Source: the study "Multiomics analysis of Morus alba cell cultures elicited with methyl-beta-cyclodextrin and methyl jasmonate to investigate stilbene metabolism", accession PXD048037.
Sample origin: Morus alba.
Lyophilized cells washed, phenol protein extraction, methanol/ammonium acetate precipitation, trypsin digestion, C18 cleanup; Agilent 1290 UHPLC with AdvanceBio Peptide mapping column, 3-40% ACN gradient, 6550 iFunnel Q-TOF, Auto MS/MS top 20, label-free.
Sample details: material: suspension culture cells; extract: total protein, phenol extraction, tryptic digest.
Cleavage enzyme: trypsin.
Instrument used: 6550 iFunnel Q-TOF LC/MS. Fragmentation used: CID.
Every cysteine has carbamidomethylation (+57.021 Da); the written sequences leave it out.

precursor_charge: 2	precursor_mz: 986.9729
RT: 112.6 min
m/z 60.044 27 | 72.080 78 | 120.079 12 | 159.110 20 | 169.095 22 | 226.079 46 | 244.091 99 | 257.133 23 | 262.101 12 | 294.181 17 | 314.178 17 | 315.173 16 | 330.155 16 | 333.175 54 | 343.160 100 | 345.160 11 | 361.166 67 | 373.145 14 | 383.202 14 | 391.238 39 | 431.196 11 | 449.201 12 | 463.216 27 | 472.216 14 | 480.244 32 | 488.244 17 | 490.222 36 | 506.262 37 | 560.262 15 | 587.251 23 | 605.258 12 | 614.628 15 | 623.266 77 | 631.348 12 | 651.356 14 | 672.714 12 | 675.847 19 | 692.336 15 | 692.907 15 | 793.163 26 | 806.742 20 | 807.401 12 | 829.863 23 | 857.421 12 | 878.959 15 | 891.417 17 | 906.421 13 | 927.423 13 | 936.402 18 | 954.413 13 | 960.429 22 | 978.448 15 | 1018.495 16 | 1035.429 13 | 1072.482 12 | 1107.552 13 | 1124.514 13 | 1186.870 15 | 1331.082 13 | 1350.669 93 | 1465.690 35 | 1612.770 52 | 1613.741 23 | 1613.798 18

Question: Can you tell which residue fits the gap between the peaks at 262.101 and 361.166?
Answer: With a residue mass of 99.068, valine (V) matches the gap of 99.065.

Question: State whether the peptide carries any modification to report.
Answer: None to report.

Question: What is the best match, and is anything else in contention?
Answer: SSSVFDPFSLDVWDPFK
Posterior probability: 99%

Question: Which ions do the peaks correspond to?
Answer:
ion	m/z
b_4-H2O	343.160
b_3-H2O	244.091
y_11	1350.669
Imm-V	72.080
b_6	623.266
b_4	361.166
a_4	333.175
y_13	1612.770
y_3	391.238
y_4	506.262
b_5-H2O	490.222
y_12	1465.690
a_1	60.044
FSLD internal	463.216
y_11²⁺	675.847
b_9-H2O	936.402
y_2	294.181
y_15-NH3²⁺	891.417
y_4-H2O	488.244
y_5	692.336
prec-NH3²⁺	978.448
b_9	954.413
y_7	906.421
SVFD internal	449.201
Imm-F	120.079
b_3	262.101
b_6-H2O	605.258